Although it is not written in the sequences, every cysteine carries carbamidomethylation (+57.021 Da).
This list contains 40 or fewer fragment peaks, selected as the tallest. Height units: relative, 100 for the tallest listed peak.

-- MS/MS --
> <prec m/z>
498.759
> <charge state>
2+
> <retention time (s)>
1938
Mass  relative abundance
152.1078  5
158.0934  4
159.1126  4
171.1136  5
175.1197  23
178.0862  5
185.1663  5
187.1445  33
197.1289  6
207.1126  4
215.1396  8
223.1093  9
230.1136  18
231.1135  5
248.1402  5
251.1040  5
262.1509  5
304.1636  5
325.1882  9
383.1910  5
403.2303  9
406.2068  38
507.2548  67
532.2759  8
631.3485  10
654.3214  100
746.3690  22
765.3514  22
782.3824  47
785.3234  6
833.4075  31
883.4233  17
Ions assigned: 158.0934 is y1-NH3, 175.1197 is y1, 187.1445 is a2, 197.1289 is b2-H2O, 215.1396 is b2, 230.1136 is internal TQ, 262.1509 is y2, 325.1882 is b3-H2O, 406.2068 is y4, 507.2548 is y5, 654.3214 is y6, 765.3514 is y7-NH3, 782.3824 is y7, 883.4233 is y8
Best candidate: LTQFTGSSR - 99%
Modified residues: none; Calculated monoisotopic mass: 995.5036 Da; Intensity explained: 73%; Backbone bonds with an ion: 7 of 8; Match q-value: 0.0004; Observed mass: 995.503 Da; Stretches of unproven order: G6-S7

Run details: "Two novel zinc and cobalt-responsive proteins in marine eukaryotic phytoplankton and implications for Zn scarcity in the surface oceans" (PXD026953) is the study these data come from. The sample: organism: Thalassiosira pseudonana; strain: CCMP1335; material: whole cells; treatment: cobalt added (no zinc); time: log phase; medium: EDTA-buffered trace metal seawater medium. Protein digestion was performed with trypsin. Mass spectrometer: Q Exactive.